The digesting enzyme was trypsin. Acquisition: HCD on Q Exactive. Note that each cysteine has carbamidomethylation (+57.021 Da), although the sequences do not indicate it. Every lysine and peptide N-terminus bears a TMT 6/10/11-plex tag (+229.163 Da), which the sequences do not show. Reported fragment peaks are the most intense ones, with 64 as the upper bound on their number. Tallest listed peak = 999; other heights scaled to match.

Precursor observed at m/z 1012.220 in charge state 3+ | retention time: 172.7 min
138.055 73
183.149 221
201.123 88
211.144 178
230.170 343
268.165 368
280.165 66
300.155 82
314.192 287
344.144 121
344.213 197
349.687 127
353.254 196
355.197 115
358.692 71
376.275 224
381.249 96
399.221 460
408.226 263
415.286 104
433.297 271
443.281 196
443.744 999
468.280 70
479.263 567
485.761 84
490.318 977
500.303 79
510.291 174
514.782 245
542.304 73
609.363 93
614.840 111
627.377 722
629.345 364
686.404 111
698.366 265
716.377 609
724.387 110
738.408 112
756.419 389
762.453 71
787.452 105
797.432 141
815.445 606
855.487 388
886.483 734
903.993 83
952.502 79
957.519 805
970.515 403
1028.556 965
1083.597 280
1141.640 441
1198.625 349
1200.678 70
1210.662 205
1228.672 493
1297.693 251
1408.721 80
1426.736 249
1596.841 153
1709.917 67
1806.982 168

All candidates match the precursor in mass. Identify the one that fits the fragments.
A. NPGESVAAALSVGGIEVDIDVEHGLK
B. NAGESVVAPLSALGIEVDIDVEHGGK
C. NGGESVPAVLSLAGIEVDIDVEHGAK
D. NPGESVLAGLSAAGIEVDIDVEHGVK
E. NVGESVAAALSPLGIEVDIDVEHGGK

Candidate E. Matched fragment ions of the b and y series: 4 for A, 19 for B, 2 for C, 4 for D and 29 for E.

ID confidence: 0.99
Peaks accounted for:
490.318 → y3
1028.556 → b9
957.519 → b8
886.483 → b7
627.377 → y4
716.377 → b5
815.445 → b6
1228.672 → b11
399.221 → internal GIEV
1141.640 → b10
970.515 → y7
756.419 → y5
855.487 → y6
268.165 → internal PLG
629.345 → b4
1198.625 → y9
230.170 → whole tag
314.192 → y4++
1083.597 → y8
433.297 → y2
698.366 → b5-H2O
1297.693 → y10
1426.736 → y11
376.275 → y1
183.149 → internal PL-CO
1210.662 → b11-H2O
344.213 → b1
443.281 → b2
211.144 → internal PL
510.291 → internal PLGIE
1806.982 → y15
1596.841 → y13
797.432 → b6-H2O
344.144 → internal EVD
355.197 → internal SPLG
738.408 → y5-H2O
787.452 → a6
415.286 → a2
381.249 → internal PLGI
609.363 → y4-H2O
201.123 → internal LS
485.761 → y7++
903.993 → y15++
300.155 → internal GIE
1408.721 → y11-H2O
500.303 → b3
952.502 → y7-H2O
542.304 → y8++
1200.678 → a11
1709.917 → y14